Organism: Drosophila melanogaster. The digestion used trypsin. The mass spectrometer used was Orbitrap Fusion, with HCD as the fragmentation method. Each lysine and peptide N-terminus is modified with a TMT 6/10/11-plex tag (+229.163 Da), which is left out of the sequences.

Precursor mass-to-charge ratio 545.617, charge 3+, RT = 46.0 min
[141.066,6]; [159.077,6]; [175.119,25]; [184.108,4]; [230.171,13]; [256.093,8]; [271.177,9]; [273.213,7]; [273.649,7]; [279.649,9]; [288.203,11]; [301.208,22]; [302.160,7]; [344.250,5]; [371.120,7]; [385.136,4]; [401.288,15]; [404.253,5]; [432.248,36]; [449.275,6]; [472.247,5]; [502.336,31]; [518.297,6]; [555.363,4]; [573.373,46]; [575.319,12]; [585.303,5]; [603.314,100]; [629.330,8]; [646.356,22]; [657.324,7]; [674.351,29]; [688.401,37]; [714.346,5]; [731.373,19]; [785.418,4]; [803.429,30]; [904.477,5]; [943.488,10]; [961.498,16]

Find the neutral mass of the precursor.
From (m/z − 1.00728) × 3 we get 1633.829 Da.

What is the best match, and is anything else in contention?
- AMNGAGTDDATLIR (0.99)

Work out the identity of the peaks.
175.119 is y1, 288.203 is y2, 401.288 is y3, 502.336 is y4, 573.373 is y5, 688.401 is y6, 803.429 is y7, 904.477 is y8, 961.498 is y9, 301.208 is b1, 432.248 is b2, 603.314 is b4, 674.351 is b5, 731.373 is b6, 271.177 is y2-NH3, 555.363 is y5-H2O, 785.418 is y7-H2O, 943.488 is y9-H2O, 472.247 is y9-H2O 2+, 585.303 is b4-H2O, 657.324 is b5-NH3, 714.346 is b6-NH3, 273.213 is a1, 404.253 is a2, 518.297 is a3, 575.319 is a4, 646.356 is a5, 141.066 is GT-H2O internal, 159.077 is GT internal, 230.171 is tag ion